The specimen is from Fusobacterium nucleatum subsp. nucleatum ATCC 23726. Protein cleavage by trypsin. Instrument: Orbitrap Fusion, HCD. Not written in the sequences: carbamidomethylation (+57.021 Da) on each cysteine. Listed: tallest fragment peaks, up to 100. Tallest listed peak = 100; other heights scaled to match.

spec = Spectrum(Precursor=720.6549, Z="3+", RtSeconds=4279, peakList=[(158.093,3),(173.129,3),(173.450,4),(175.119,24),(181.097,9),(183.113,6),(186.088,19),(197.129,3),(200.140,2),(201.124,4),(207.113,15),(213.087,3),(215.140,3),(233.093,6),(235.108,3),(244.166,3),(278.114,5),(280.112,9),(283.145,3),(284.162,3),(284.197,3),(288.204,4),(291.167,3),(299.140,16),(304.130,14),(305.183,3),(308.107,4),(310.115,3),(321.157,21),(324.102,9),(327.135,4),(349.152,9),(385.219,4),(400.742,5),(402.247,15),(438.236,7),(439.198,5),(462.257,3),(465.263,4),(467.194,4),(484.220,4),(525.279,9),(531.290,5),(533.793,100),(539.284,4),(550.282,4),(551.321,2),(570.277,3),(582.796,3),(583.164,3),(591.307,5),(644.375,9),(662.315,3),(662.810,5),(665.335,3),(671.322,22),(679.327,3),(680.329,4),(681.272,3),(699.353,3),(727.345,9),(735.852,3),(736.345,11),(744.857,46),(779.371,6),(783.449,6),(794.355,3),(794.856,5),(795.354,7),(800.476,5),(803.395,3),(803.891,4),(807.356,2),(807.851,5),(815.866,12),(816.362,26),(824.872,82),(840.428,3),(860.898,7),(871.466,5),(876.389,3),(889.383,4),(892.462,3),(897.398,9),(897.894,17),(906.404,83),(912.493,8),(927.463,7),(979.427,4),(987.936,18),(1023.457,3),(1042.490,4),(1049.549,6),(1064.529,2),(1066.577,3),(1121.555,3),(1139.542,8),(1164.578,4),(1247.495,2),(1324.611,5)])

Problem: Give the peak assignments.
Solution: 175.12 y1 +R, 288.20 y2 +L, 402.25 y3 +N, 531.29 y4 +E, 644.38 y5 +L, 800.48 y6 +R, 400.74 y6++, 465.26 y7++ +E, 1066.58 y8 +H, 533.79 y8++, 591.31 y9++ +D, 671.32 y10++ +C, 744.86 y11++ +F, 824.87 y12++ +C, 906.40 y13++ +Y, 987.94 y14++ +Y, 1023.46 y15++ +A, 186.09 b3 +GGA, 349.15 b4 +Y, 385.22 y3-NH3, 783.45 y6-NH3, 912.49 y7-NH3, 1049.55 y8-NH3, 525.28 y8-NH3++, 1164.58 y9-NH3, 582.80 y9-NH3++, 1324.61 y10-NH3, 662.32 y10-H2O++, 662.81 y10-NH3++, 735.85 y11-H2O++, 736.35 y11-NH3++, 815.87 y12-H2O++, 816.36 y12-NH3++, 897.40 y13-H2O++, 897.89 y13-NH3++, 979.43 y14-NH3++, 158.09 a3, 321.16 a4, 207.11 int(AY-CO), 235.11 int(AY), 280.11 int(CF-CO), 299.14 int(YY-CO), 308.11 int(CF), 324.10 int(YC), 327.14 int(YY), 583.16 int(CFCD)

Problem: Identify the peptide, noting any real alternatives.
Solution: GGAYYCFCDHERLENLR (0.99)

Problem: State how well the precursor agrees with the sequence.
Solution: Theory gives m/z 720.6510; the error is then +5.4 ppm.

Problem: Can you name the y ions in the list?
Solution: y1, y2, y3, y4, y5, y6, y7, y8, y9, y10, y11, y12, y13, y14 and y15.

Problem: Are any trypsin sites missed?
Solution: 1, C-terminal to R12.